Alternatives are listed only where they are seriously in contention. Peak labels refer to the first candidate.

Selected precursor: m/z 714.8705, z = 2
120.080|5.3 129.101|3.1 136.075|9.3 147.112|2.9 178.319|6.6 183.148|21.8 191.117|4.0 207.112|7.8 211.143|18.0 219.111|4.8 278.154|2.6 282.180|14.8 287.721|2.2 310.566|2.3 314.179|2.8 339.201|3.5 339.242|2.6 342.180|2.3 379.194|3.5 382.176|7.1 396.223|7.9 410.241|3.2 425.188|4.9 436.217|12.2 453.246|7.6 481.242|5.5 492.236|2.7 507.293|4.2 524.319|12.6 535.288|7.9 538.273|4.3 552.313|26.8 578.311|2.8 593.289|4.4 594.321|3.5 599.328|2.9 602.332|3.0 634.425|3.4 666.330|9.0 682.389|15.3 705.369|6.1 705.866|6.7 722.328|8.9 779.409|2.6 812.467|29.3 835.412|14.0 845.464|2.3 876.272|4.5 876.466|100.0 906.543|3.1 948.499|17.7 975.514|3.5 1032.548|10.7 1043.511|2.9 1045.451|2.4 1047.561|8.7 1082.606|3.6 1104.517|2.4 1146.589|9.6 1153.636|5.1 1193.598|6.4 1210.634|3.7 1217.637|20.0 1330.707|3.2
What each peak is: y9 = 948.499; y8 = 835.412; imm Y = 136.075; y7 = 722.328; y10 = 1047.561; a4 = 453.246; b3 = 382.176; parent-H2O^2 = 705.866; y11-NH3 = 1193.598; b4 = 481.242; imm F = 120.080; b2 = 219.111; y6 = 593.289; a2 = 191.117; y11 = 1210.634; b5 = 594.321; y1-H2O = 129.101; y1 = 147.112; y5 = 492.236
Shortlist: {"AFYVLIETSGSNK": 0.99}
Mods: none
Theoretical neutral mass: 1427.7296 Da
Share of listed intensity explained: 23%
Backbone bonds with an ion: 8 of 12
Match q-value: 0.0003
Stretches of unproven order: A1-F2, S9-N12

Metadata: The study's record names Yarrowia lipolytica and Rhodotorula toruloides. Sample conditions: strain: IFO0880; material: cells; method: label-free data-dependent acquisition, Orbitrap Fusion Lumos. Digested with trypsin. How were the ions fragmented? By HCD.